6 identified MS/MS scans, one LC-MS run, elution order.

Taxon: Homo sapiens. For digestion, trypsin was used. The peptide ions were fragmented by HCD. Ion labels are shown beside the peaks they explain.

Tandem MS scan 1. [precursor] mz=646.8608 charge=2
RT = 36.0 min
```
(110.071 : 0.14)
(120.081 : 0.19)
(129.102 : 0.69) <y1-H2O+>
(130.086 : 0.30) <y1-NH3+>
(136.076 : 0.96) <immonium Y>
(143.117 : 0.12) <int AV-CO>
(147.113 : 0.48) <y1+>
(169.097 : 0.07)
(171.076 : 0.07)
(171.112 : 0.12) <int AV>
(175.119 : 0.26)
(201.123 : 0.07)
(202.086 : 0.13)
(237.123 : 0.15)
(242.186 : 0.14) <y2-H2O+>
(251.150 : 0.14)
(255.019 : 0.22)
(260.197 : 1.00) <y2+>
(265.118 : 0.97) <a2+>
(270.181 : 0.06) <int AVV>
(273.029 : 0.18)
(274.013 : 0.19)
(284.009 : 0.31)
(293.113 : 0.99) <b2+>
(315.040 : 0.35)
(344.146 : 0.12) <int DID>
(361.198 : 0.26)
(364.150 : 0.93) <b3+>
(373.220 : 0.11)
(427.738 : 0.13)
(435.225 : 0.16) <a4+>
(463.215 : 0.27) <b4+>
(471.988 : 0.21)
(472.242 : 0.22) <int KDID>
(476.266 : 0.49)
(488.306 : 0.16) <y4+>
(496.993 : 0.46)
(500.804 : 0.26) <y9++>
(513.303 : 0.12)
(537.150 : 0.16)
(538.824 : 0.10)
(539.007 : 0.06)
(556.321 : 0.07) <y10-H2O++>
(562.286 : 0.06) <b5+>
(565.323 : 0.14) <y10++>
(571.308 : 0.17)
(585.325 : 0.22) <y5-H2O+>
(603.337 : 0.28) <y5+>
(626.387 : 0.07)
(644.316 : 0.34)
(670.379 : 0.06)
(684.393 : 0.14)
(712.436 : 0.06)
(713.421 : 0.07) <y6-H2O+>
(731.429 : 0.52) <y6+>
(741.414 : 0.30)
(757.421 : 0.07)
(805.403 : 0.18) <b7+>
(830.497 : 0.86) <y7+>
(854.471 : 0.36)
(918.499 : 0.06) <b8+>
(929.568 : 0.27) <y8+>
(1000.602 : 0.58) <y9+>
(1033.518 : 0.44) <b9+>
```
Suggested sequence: YEAVVKDIDLK (prob. 99%)
Precursor mass error: +3.6 ppm

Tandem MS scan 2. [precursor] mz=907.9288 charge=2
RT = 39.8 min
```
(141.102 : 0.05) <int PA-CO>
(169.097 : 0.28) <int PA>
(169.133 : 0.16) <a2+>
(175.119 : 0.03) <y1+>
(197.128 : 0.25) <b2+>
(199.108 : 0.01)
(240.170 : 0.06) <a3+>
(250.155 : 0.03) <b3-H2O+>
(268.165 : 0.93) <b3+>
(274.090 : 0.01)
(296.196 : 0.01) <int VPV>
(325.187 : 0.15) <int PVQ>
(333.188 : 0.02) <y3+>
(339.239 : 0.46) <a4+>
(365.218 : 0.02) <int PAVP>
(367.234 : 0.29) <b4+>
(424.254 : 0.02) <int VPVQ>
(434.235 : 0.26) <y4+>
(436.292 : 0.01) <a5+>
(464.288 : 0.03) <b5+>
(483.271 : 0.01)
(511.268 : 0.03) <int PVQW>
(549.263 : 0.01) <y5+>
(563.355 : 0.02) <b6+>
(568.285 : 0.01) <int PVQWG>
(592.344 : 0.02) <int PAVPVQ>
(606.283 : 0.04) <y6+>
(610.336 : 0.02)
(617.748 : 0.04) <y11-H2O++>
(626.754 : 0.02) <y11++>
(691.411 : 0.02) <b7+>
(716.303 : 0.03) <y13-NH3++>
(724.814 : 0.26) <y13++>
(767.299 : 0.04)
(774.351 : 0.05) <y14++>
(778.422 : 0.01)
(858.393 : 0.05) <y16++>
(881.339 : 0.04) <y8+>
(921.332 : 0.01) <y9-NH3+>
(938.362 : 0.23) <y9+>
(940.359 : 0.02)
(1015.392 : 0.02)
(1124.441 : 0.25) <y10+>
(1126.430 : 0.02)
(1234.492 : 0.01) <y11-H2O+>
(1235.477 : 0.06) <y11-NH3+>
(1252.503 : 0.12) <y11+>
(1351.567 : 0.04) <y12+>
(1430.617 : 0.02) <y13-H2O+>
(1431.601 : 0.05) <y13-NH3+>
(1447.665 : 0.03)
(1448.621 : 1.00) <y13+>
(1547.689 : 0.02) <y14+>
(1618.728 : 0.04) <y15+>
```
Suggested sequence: VPAVPVQWGN[Deamidated]C[Carbamidomethyl]GDTGTR (prob. 99%)
Precursor mass error: +0.7 ppm

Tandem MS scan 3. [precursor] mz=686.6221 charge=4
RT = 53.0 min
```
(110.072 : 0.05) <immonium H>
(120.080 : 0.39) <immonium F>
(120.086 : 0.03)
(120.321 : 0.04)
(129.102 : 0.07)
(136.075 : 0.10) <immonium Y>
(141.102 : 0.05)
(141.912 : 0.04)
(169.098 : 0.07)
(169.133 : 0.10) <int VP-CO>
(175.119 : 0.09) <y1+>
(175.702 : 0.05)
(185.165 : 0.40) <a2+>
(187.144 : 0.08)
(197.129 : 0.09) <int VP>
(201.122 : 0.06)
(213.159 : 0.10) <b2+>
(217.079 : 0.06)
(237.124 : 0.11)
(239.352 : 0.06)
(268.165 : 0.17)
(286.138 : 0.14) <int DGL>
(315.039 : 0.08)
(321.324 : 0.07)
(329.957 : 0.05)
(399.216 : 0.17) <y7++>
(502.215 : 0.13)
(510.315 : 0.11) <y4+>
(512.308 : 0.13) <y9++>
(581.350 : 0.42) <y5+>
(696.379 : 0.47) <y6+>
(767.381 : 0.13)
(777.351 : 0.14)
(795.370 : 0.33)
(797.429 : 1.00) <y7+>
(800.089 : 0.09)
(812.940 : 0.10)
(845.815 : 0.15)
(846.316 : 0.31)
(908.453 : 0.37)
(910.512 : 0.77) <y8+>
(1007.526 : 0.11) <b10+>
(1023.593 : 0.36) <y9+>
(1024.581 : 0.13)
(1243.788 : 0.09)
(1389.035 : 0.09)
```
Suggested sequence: LVPVYSGSGFIVSEDGLIITN[Deamidated]AHVVR (prob. 90%)
Precursor mass error: +0.0 ppm

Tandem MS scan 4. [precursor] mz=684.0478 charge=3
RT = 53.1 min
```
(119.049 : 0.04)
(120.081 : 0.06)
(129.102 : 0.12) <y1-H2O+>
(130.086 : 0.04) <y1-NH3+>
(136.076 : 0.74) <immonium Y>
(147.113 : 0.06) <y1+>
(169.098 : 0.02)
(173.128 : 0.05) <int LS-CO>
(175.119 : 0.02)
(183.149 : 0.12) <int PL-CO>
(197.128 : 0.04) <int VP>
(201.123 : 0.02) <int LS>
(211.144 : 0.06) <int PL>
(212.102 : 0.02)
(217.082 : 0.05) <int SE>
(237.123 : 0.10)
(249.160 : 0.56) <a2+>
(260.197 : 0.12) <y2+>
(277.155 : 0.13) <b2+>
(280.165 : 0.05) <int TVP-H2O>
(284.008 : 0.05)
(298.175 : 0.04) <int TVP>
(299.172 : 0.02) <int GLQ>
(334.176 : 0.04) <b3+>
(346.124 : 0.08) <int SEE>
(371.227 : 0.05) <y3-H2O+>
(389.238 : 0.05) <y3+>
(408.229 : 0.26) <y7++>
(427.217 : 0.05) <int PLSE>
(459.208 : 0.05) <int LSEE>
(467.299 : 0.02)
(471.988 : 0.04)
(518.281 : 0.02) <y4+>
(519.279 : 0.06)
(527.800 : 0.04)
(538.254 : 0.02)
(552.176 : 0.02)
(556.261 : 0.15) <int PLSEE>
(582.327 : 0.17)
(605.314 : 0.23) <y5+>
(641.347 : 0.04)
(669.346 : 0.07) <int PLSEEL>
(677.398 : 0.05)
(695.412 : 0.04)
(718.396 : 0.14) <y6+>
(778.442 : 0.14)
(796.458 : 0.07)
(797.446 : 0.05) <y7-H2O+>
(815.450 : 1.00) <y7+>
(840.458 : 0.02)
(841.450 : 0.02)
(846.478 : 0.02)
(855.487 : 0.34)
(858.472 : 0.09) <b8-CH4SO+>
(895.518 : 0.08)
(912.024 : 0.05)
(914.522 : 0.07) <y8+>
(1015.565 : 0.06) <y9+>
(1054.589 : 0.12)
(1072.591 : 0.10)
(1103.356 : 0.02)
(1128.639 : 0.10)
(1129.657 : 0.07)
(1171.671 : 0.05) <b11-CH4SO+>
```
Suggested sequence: YLGLQM[Oxidation]LSLTVPLSEELK (prob. 90%)
Precursor mass error: +7.2 ppm

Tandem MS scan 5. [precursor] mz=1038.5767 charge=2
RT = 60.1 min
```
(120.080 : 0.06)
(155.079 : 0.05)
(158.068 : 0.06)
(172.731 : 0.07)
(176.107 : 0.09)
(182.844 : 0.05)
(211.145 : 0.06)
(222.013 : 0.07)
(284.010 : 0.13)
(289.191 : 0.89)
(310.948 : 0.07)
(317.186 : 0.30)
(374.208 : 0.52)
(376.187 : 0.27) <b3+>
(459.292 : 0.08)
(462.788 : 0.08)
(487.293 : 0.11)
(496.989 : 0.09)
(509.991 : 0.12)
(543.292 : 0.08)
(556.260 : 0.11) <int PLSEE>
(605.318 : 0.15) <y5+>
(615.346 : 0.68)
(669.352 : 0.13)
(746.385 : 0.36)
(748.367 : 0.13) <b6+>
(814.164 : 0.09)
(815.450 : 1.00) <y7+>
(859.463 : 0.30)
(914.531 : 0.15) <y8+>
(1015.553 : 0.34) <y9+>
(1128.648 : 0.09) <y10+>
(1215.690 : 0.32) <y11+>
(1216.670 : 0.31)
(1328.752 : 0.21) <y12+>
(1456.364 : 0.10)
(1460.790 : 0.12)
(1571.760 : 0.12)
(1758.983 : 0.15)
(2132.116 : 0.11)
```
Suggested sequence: [Acetyl]-YLGLQMLSLTVPLSEELK (prob. 90%)
Precursor mass error: +7.9 ppm

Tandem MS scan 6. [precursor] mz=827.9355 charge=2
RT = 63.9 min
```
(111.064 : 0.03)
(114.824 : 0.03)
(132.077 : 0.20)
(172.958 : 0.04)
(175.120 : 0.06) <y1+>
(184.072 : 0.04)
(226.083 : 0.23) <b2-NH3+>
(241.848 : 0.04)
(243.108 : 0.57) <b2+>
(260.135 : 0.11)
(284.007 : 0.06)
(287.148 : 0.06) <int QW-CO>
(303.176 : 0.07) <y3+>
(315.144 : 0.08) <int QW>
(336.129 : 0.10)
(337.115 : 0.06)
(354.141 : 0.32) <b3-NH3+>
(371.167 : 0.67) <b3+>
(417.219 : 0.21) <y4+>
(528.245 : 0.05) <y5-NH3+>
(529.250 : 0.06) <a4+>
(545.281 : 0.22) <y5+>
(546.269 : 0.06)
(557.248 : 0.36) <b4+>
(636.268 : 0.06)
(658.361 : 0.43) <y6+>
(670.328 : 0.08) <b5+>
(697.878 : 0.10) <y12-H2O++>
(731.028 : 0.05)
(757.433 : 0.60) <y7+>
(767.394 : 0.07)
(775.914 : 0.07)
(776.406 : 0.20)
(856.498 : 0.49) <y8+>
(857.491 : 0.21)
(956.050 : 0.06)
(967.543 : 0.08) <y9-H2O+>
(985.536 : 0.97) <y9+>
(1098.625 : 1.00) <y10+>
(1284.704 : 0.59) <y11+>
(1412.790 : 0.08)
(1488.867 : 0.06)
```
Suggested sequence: NQQWIEVVLQNGAR (prob. 99%)
Precursor mass error: -1.4 ppm